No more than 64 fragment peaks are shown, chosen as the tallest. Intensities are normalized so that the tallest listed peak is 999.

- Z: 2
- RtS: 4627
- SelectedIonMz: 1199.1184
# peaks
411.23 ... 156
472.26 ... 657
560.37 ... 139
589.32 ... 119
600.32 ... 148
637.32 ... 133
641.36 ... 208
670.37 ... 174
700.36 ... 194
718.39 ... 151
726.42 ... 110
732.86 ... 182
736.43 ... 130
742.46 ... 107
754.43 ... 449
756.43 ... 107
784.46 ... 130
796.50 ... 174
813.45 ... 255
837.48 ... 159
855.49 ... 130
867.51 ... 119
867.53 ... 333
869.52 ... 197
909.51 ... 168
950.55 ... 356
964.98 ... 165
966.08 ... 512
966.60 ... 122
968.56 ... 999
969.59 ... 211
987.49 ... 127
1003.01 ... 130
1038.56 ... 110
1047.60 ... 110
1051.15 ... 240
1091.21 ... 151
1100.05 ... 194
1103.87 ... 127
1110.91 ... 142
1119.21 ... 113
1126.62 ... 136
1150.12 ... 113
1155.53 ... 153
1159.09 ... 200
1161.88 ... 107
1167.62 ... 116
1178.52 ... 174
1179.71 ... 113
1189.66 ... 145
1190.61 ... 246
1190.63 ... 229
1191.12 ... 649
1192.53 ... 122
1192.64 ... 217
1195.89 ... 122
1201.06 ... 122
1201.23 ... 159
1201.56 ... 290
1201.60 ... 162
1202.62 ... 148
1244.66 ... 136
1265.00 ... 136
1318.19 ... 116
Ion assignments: 472.26 y5+, 700.36 y7+, 813.45 y8+, 1038.56 y11+, 641.36 b6+, 754.43 b7+, 867.53 b8+, 968.56 b9+, 736.43 b7-H2O+, 950.55 b9-H2O+, 1047.60 b10-H2O+, 1190.61 p-NH3++, 1191.12 p-NH3++ 13C
Proposed peptide: ALELDVLLTPM(ox)M(ox)GPALDLNGPGK, probability 90%
PTMs: oxidation on M11 and oxidation on M12; Precursor error: -4.5 ppm; Share of listed intensity explained: 37%; Cleavages seen: 8 of 22; Measured neutral mass: 2396.222 Da; Order not shown by the fragments: A1-V6, P10-M12, G13-A15, D17-L18, N19-K23

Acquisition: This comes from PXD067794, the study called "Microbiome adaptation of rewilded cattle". Sample origin: Bos taurus. Recorded for this sample: material: feces; setting: rewilded free-ranging herd, forest and coastal foraging; extract: microbial cell protein, in-gel tryptic digest. Peptides were produced with trypsin as the protease. Instrument used: timsTOF Pro.